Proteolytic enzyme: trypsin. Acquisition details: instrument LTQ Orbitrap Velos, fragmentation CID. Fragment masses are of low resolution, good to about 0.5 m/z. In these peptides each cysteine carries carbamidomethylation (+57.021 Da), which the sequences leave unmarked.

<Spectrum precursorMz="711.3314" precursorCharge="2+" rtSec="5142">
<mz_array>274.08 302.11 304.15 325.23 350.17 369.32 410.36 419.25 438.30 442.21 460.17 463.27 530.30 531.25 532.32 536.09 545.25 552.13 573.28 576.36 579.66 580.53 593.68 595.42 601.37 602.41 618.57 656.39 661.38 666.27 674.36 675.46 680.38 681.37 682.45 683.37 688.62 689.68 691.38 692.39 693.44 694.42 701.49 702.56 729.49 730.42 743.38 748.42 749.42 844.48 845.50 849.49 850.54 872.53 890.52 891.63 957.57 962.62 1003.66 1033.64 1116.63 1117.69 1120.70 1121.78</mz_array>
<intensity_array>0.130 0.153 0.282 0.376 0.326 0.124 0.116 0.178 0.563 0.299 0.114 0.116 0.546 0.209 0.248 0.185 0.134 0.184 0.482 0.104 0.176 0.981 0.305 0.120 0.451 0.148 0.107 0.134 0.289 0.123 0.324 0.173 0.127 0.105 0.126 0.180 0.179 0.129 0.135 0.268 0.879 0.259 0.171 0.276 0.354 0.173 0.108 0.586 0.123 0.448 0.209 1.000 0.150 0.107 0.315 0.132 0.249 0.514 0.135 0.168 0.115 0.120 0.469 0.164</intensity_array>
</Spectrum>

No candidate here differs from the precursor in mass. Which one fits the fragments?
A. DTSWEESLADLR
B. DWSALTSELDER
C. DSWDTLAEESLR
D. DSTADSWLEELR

Choice B (DWSALTSELDER).

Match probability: 0.99
Peak identities:
mz,ion
304.15,y(2)
419.25,y(3)
532.32,y(4)
661.38,y(5)
748.42,y(6)
849.49,y(7)
962.62,y(8)
1033.64,y(9)
1120.70,y(10)
302.11,b(2)
460.17,b(4)
573.28,b(5)
674.36,b(6)
890.52,b(8)
1003.66,b(9)
442.21,b(4)-H2O
656.39,b(6)-H2O
743.38,b(7)-H2O
872.53,b(8)-H2O
274.08,a(2)
545.25,a(5)
702.56,prec-H2O(2+)
675.46,b(6)+i
749.42,y(6)+i
850.54,y(7)+i
891.63,b(8)+i
1121.78,y(10)+i